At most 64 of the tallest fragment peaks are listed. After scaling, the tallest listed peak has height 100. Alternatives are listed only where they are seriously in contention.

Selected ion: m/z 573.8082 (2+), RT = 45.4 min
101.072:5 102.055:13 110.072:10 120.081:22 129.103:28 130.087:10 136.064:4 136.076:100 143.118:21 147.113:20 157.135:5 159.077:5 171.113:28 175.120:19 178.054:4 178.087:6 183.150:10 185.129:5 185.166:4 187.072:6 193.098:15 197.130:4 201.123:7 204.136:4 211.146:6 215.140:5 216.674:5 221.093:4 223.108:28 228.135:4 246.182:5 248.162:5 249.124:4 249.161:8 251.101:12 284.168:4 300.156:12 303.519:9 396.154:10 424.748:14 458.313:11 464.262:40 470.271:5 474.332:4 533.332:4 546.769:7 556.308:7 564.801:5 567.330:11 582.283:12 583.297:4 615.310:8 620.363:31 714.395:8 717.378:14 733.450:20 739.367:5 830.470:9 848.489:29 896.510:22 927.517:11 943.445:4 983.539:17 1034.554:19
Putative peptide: YSYLSSSIVK
ID confidence: very high
Lower-ranked matches: none close
Formula: C53H83N11O17 | Calculated mass: 1145.5968 Da | Precursor mass error: +4.4 ppm | Intensity explained: 39% | Backbone bonds with an ion: 7 of 9 | Order not fixed by the main ion series: S6-I8
Annotation: 129.10 is y1-18; 130.09 is y1-17; 136.08 is imm. Y; 147.11 is y1; 223.11 is a2; 246.18 is y2; 251.10 is b2; 396.15 is b3-18; 533.33 is y5; 564.80 is precursor-18(2+); 620.36 is y6; 733.45 is y7; 896.51 is y8; 983.54 is y9

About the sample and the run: The sample analysed here came from Cohnella sp. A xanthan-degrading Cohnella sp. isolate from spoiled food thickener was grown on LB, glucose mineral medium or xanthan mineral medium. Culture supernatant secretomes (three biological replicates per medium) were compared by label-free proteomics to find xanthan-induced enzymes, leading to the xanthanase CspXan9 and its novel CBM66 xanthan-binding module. Conditions of this sample: strain: 56 VKM B-36720; genome: JAZDQE000000000; material: culture supernatant (secretome); extract: in-gel tryptic digest. The proteins underwent trypsin digestion. Mass spectrometer: Q Exactive HF. Fragmentation method: HCD.